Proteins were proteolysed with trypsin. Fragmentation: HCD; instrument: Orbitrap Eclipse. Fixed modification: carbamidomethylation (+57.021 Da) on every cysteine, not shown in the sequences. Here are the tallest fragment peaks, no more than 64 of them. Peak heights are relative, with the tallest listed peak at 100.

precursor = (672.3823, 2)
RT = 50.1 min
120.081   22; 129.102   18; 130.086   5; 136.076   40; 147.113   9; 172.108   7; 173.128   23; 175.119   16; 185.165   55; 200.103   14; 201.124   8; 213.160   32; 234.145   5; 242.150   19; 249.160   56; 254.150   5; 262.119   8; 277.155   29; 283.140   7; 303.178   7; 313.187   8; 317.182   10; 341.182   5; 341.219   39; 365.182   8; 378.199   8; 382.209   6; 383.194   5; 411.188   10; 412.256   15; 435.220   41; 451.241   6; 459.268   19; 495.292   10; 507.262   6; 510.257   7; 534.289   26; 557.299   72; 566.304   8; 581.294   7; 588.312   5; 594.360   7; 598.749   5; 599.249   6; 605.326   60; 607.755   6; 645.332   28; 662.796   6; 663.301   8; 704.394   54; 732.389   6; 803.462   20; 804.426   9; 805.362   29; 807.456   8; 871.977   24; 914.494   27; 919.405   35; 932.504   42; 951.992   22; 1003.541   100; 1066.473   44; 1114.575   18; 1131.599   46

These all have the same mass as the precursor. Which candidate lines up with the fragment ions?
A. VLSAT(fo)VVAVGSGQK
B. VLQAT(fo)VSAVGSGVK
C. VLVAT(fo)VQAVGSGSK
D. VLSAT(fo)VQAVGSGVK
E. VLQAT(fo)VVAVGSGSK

Option: E; peptide: VLQAT(fo)VVAVGSGSK. Compare the matched b and y ions: 4 for A, 10 for B, 9 for C, 4 for D and 15 for E.

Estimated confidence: 0.90
Peak identities: 1003.541 is y11, 557.299 is y12-H2O^2, 605.326 is y7, 185.165 is a2, 704.394 is y8, 1131.599 is y12, 932.504 is y10, 435.220 is y5, 341.219 is b3, 213.160 is b2, 914.494 is y10-H2O, 534.289 is y6, 803.462 is y9, 242.150 is int LQ, 1114.575 is y12-NH3, 129.102 is y1-H2O, 412.256 is b4, 200.103 is int QA, 147.113 is y1, 566.304 is y12^2, 378.199 is y4, 313.187 is int LQA, 172.108 is int QA-CO, 234.145 is y2, 130.086 is y1-NH3